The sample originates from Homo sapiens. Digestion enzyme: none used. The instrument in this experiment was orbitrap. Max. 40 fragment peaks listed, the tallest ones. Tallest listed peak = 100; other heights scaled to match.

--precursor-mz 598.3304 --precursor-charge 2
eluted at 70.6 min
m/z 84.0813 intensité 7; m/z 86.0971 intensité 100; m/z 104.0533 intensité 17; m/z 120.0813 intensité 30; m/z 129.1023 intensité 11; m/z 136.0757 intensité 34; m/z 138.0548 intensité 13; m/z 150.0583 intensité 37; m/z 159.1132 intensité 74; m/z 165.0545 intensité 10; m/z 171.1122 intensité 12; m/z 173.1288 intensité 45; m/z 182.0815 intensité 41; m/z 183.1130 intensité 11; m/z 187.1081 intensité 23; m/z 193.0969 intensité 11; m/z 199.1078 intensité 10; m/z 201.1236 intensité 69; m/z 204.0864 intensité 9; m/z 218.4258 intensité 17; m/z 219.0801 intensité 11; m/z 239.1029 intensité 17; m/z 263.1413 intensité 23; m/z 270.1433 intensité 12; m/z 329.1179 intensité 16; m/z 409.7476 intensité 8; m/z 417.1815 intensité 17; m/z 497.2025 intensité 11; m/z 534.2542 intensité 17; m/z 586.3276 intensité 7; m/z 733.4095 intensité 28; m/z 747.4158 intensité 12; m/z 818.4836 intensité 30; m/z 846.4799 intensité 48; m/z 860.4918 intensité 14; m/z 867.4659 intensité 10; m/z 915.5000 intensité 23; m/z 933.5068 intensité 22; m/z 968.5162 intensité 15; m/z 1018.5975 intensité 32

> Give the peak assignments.
150.0583 y1
263.1413 y2
187.1081 b2
586.3276 b5
733.4095 b6
846.4799 b7
933.5068 b8
915.5000 b8-H2O
159.1132 a2
818.4836 a7
173.1288 int. IS-CO
183.1130 int. IS-H2O
201.1236 int. IS
84.0813 K-NH3 immonium
86.0971 L/I immonium
104.0533 M immonium
120.0813 F immonium

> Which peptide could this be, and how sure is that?
SVDRKFISLM (0.99)

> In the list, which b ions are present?
b2, b5, b6, b7 and b8.